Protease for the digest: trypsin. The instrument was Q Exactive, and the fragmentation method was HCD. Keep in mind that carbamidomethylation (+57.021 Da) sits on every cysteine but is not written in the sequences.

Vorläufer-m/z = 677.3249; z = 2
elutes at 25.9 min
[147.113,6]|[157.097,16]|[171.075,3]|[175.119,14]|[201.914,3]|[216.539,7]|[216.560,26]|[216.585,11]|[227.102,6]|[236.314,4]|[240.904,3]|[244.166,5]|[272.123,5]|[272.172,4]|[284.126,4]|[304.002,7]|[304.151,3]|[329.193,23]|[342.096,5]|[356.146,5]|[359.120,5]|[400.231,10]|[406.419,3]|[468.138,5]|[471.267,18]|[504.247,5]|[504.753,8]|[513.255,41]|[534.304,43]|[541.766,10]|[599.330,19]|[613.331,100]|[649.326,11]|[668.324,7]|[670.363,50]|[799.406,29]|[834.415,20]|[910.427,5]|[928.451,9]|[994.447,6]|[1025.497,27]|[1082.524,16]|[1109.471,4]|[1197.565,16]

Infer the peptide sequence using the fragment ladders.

Precursor: m/z 677.3249; charge: 2+; neutral mass: 1352.635 Da.

y series read C-terminus first; origin at water plus a proton (19.018):
y1 175.119: +156.101 = R
y2 272.172: +97.053 = P
y3 329.193: +57.021 = G
y4 400.231: +71.038 = A
y5 471.267: +71.036 = A
y6 599.330: +128.063 = Q
y7 670.363: +71.033 = A
y8 799.406: +129.043 = E
y9 928.451: +129.045 = E
y10 1025.497: +97.046 = P
y11 1082.524: +57.027 = G
Remaining mass between the last y ion and MH+: 271.12 = maybe D + R; order not shown

The b ions, taken from the N-terminus, build up from a proton (1.007):
b? 157.097: +156.090 = maybe R, or G + V; order not shown
b? 272.123: +115.026 = D

Result: <156.090>DGPEEAQAAGPR, incomplete where a mass is shown.

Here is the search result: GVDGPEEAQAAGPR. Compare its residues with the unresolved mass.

156.090: GV, 156.090 by calculation
Total: 1352.632 Da calculated, 1352.635 Da from the precursor.

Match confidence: 0.99
Labelled peaks:
670.363 y7
513.255 y10++
799.406 y8
1025.497 y10
329.193 y3
599.330 y6
471.267 y5
1082.524 y11
157.097 b2
175.119 y1
400.231 y4
541.766 y11++
928.451 y9
668.324 p-H2O++
227.102 int. PE
504.247 y10-H2O++
356.146 int. PEE
272.123 b3
272.172 y2
284.126 int. GPE